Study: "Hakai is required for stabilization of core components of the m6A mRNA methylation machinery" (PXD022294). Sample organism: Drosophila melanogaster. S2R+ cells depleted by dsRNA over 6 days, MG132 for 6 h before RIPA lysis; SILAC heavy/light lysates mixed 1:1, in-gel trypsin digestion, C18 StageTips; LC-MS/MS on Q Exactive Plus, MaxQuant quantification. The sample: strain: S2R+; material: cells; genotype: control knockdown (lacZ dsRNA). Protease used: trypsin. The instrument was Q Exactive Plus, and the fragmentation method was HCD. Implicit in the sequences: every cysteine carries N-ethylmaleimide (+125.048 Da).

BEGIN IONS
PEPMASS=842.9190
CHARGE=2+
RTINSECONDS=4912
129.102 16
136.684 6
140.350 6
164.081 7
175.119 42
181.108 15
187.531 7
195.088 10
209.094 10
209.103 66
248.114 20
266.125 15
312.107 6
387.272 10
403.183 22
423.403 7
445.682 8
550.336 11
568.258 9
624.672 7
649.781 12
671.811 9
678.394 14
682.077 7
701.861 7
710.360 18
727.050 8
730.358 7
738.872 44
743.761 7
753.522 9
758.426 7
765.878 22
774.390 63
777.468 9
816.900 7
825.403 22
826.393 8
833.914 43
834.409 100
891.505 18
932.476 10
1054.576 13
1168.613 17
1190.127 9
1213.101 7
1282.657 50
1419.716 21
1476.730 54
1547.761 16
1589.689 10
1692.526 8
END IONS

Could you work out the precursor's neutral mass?
Take the m/z, subtract 1.00728, multiply what remains by 2, and you get 1683.823 Da.

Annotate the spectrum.
ion	m/z
y1	175.119
a2	181.108
internal GH	195.088
b2	209.103
b3-H2O	248.114
b3	266.125
y3	387.272
b4	403.183
b8-H2O++	445.682
y4	550.336
b10++	568.258
b11++	649.781
y5	678.394
y11++	710.360
y12-NH3++	730.358
y12++	738.872
y13-NH3++	765.878
y13++	774.390
y6	777.468
precursor-H2O++	833.914
precursor-NH3++	834.409
y7	891.505
y8	1054.576
y9	1168.613
y10	1282.657
y11	1419.716
y12	1476.730
y13	1547.761

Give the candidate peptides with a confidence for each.
HAGHNNYNVQYLVR
Confidence in the match: high

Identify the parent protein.
Filamin-A (cher, Q9VEN1), residues 2172 to 2185; it is shared, with other genes numbering 2.